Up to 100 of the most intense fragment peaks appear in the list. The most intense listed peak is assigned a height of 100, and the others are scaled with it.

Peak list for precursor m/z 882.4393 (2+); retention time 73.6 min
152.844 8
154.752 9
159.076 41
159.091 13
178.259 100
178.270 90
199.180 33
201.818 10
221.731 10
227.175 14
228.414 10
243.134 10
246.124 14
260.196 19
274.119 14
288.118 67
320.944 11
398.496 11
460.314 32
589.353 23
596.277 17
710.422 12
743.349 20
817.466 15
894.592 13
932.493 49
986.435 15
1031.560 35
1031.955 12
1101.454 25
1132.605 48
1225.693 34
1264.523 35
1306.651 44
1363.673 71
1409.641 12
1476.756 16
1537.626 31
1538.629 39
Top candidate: SAELGC[Propionamide]TVDEVESLIK
Certainty: 90%
Modified residues: propionamide on C6; Calculated monoisotopic mass: 1762.8659 Da; Error: -1.0 ppm; Backbone bonds with an ion: 11 of 15; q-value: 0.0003; From protein: Spectrin beta chain (SPTBN2, A0A096MRI4); Residues: 2038-2053; Observed mass: 1762.864 Da
Fragment matches: 159.076 is b2, 199.180 is internal LI-CO, 227.175 is internal LI, 243.134 is internal EL, 260.196 is y2, 288.118 is b3, 460.314 is y4, 589.353 is y5, 817.466 is y7, 932.493 is y8, 1031.560 is y9, 1132.605 is y10, 1306.651 is y11, 1363.673 is y12, 1476.756 is y13

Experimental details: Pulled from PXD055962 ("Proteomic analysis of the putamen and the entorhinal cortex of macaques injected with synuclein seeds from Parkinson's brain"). Baboons were injected in the striatum with small or large alpha-synuclein proteopathic seeds purified from Parkinson's disease brains to study prion-like spreading in primates. Proteomics of the putamen (local) and entorhinal cortex (distant) was performed to assess temporal and spatial responses to seed injection. Sample conditions: organism: Papio (baboon). The digesting enzyme was trypsin. The mass spectrometer used was Orbitrap Fusion Lumos, with HCD as the fragmentation method.